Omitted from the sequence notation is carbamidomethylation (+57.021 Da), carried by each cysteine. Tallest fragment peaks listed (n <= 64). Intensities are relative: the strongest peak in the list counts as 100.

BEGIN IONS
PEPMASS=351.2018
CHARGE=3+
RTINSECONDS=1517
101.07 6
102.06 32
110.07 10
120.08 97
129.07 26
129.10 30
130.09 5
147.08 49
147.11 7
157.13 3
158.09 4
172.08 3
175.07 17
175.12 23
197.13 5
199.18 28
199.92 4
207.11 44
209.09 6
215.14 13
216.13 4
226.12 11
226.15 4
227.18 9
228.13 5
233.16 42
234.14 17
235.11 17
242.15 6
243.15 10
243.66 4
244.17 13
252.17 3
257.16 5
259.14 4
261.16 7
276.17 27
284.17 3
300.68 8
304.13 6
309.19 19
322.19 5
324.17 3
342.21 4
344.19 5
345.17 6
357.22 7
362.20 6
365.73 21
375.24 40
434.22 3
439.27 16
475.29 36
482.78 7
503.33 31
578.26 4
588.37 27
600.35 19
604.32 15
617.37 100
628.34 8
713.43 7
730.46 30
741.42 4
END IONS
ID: SSFINKVTR 99%
Error: +1.3 ppm | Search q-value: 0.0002 | Protein: GTP-binding protein 4 (GTPBP4, Q9BZE4) | Taxon: Homo sapiens
What each peak is: 120.08 = immonium F; 147.08 = a2; 158.09 = y1-17; 175.07 = b2; 175.12 = y1; 207.11 = internal-SF-28; 228.13 = internal-IN; 233.16 = internal-FI-28; 235.11 = internal-SF; 243.15 = internal-NK; 243.66 = y4-17^2; 252.17 = y4^2; 259.14 = y2-17; 261.16 = internal-FI; 276.17 = y2; 300.68 = y5-17^2; 304.13 = b3-18; 309.19 = y5^2; 342.21 = internal-NKV; 357.22 = y3-18; 365.73 = y6^2; 375.24 = y3; 439.27 = y7^2; 482.78 = y8^2; 503.33 = y4; 600.35 = y5-17; 617.37 = y5; 713.43 = y6-17; 730.46 = y6

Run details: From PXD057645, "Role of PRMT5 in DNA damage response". Organism of origin: Homo sapiens. Protein digestion was performed with trypsin. Instrument = Orbitrap Exploris 240; fragmentation = HCD.